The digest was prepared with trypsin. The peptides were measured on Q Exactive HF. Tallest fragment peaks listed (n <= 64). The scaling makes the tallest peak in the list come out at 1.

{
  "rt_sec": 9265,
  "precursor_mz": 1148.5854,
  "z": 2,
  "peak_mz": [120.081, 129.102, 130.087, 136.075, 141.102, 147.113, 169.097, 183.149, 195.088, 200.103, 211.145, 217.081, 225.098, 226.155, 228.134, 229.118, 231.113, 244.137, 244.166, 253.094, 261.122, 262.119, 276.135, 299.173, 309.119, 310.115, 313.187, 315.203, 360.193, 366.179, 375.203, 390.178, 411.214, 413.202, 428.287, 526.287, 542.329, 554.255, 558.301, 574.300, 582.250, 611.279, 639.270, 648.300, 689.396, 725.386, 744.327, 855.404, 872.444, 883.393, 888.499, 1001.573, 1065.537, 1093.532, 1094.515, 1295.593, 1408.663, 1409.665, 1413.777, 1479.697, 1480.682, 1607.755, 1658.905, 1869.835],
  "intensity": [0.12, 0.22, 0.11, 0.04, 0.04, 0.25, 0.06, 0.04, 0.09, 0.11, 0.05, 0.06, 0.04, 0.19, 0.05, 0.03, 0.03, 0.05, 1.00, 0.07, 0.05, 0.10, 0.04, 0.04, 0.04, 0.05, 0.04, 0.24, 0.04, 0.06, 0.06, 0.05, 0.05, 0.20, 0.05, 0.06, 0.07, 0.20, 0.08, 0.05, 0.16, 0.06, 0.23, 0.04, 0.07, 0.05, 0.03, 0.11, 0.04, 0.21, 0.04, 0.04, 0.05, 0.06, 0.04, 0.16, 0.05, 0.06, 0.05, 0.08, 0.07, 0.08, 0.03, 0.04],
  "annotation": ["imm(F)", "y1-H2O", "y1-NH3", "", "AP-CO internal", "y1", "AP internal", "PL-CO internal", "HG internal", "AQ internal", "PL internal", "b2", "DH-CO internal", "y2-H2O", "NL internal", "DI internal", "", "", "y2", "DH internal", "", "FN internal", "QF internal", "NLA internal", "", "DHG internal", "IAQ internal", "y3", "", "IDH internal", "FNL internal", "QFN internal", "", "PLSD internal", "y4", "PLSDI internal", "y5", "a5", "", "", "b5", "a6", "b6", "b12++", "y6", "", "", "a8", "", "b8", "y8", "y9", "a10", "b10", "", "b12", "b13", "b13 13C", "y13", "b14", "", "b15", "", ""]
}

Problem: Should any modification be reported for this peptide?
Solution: No, there is none to report.

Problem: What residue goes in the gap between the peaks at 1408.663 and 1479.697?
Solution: The step is 71.034; alanine (A) has residue mass 71.037 and matches it.

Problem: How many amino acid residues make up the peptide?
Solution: It contains 21 residues.

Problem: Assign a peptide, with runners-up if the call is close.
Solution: {"TDIDHGPFPLSDIAQFNLAPK": "99%"}

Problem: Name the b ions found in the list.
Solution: b2, b5, b6, b8, b10, b12, b13, b14 and b15.

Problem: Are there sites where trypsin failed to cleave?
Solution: None were missed.

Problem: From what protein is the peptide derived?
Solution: Exported protein (PMI1297, B4EVY8, Proteus mirabilis), residues 98 to 118.